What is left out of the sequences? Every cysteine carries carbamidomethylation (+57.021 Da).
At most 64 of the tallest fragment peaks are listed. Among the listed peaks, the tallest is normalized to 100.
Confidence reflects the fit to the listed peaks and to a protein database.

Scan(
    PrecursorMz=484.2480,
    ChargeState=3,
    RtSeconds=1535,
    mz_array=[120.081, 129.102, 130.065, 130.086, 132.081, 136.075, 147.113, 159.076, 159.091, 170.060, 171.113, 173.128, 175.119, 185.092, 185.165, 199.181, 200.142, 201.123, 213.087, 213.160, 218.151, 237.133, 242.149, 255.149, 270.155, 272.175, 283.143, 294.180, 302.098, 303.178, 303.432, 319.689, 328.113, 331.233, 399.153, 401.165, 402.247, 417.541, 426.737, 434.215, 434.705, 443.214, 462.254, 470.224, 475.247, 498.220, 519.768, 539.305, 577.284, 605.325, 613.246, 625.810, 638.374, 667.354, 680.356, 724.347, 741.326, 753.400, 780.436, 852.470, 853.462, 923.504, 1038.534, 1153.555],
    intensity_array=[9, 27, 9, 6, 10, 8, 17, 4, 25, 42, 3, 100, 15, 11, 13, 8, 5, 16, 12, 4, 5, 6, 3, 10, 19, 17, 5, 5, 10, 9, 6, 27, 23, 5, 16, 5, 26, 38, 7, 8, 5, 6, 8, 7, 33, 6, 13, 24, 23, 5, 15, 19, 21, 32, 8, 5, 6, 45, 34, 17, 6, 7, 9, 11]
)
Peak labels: {"internal-AV": 171.113, "a2+": 173.128, "y1+": 175.119, "internal-PD-CO": 185.092, "b2+": 201.123, "internal-PD": 213.087, "internal-VH": 237.133, "y4++": 270.155, "internal-DDA": 302.098, "y2+": 303.178, "y5++": 319.689, "internal-PDD": 328.113, "internal-PDDA": 399.153, "internal-DDAV": 401.165, "y3+": 402.247, "y11+++": 417.541, "y7++": 426.737, "y8++": 462.254, "internal-PDDAV": 498.220, "y9++": 519.768, "y4+": 539.305, "y10++": 577.284, "internal-PDDAVD": 613.246, "y11++": 625.810, "y5+": 638.374, "y6+": 753.400, "y7+": 852.470, "y8+": 923.504, "y9+": 1038.534, "y10+": 1153.555}
Top hit: SLPDDAVDVHVQR - 99%
Theoretical neutral mass: 1449.7212 Da
Precursor error: +0.7 ppm
Cleavages seen: 11 of 12
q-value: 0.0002
Precursor neutral mass: 1449.722 Da
Residues whose order the peaks leave open: S1-L2

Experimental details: enzyme=trypsin. Ion dissociation was performed by HCD.